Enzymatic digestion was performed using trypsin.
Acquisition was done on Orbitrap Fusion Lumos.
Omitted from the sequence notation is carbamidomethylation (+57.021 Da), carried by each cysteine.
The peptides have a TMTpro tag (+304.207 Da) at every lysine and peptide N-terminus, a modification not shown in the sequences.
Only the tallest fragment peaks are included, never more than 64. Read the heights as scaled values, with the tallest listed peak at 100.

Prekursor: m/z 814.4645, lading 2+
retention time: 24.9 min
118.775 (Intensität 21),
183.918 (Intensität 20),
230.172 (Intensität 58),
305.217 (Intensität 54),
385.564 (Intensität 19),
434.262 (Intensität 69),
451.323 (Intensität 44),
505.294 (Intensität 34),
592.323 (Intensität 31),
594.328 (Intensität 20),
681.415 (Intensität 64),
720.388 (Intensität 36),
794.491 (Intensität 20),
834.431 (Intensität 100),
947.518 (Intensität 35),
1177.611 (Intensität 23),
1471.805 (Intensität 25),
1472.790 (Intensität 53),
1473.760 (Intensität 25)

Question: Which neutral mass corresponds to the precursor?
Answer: Subtract 1.00728 from the m/z and multiply the result by 2: 1626.914 Da.

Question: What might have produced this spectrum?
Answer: EASQNITEK - confident

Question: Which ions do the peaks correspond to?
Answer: y1 +K 451.32, y3 +TE 681.42, y4 +I 794.49, b1 +E 434.26, b2 +A 505.29, b3 +S 592.32, b4 +Q 720.39, b5 +N 834.43, b6 +I 947.52, b8 +TE 1177.61, cleaved tag 305.22

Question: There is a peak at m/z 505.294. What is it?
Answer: The annotation at m/z 505.294 is b2, which stands for the first 2 residues (EA), charge 1+.

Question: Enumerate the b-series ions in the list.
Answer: b1, b2, b3, b4, b5, b6 and b8.

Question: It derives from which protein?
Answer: Mitochondrial translation release factor in rescue (Mtrfr, Q80VP5), residues 163 to 171.